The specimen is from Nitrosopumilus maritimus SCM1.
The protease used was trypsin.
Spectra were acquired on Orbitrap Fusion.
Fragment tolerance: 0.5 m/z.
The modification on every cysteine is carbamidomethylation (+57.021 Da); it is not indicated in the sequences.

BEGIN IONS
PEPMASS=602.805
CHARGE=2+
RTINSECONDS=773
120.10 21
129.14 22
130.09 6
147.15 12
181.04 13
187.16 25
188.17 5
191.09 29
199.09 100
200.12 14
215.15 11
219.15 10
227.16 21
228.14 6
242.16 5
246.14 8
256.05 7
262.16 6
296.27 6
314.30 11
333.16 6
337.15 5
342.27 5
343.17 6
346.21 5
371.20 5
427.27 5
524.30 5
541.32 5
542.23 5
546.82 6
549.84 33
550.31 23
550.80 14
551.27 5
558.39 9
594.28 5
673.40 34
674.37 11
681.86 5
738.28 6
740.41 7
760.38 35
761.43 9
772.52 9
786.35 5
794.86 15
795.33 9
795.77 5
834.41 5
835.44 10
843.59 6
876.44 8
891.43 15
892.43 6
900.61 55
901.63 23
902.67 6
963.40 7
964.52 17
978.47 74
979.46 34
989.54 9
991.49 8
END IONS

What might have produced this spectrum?
ILSMSPTENGR [99%]

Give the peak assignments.
199.09: a_2, 215.15: y_2-NH3, 227.16: b_2, 296.27: b_3-H2O, 314.30: b_3, 337.15: y_6++, 346.21: y_3, 427.27: b_4-H2O, 558.39: y_5-H2O, 673.40: y_6, 674.37: y_6 isotope, 760.38: y_7, 761.43: y_7 isotope, 891.43: y_8, 892.43: y_8 isotope, 978.47: y_9, 979.46: y_9 isotope

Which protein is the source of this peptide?
Nucleic acid binding OB-fold tRNA/helicase-type (Nmar_0089, A9A128), residues 290 to 300.